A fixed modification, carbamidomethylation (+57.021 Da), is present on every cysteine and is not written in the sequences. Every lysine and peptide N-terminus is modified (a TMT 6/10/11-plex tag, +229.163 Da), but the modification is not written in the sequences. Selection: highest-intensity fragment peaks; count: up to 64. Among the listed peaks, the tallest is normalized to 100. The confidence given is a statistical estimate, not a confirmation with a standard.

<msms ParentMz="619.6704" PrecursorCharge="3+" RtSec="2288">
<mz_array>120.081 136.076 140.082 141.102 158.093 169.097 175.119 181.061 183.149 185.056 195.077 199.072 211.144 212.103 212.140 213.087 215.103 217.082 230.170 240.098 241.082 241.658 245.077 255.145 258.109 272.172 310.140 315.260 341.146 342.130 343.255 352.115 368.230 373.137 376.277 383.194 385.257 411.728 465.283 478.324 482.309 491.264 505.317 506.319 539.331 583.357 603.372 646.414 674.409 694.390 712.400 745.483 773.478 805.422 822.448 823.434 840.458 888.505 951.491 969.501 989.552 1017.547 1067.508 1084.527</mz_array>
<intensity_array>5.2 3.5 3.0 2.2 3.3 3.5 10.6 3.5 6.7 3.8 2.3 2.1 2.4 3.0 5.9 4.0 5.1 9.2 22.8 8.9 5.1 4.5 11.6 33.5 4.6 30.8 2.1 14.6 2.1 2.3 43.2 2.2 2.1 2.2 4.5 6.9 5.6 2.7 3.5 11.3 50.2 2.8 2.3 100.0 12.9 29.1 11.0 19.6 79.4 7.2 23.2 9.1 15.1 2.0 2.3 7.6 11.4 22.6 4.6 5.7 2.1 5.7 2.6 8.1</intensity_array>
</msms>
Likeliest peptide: LYPAVDEQETPLPR
Estimated probability: 99%
Other candidates: none
PTMs: only the fixed ones; Chemical formula: C81[13C]4H134N19[15N]O26; Mass error: +0.6 ppm; Bonds covered: 13 of 13; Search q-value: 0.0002; Species: Rattus norvegicus; Observed mass: 1855.989 Da; Order taken from the database: none
Peaks accounted for: 175.119 y1, 272.172 y2, 385.257 y3, 482.309 y4, 241.658 y4^2, 583.357 y5, 712.400 y6, 840.458 y7, 969.501 y8, 1084.527 y9, 343.255 b1, 506.319 b2, 603.372 b3, 674.409 b4, 773.478 b5, 888.505 b6, 1017.547 b7, 158.093 y1-NH3, 255.145 y2-NH3, 368.230 y3-NH3, 465.283 y4-NH3, 694.390 y6-H2O, 822.448 y7-H2O, 823.434 y7-NH3, 411.728 y7-H2O^2, 951.491 y8-H2O, 1067.508 y9-NH3, 315.260 a1, 478.324 a2, 646.414 a4, 745.483 a5, 989.552 a7, 141.102 internal PA-CO, 169.097 internal PA, 183.149 internal PL-CO, 211.144 internal PL, 215.103 internal VD, 217.082 internal DE-CO, 240.098 internal EQ-H2O, 245.077 internal DE, 258.109 internal EQ, 373.137 internal DEQ, 383.194 internal PAVD, 136.076 Y immonium, 230.170 whole tag

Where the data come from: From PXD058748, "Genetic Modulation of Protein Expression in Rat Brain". This sample is of Rattus norvegicus origin. Sample details: material: whole brain. Digestion: trypsin. Note that the data were acquired on Orbitrap Fusion with HCD fragmentation.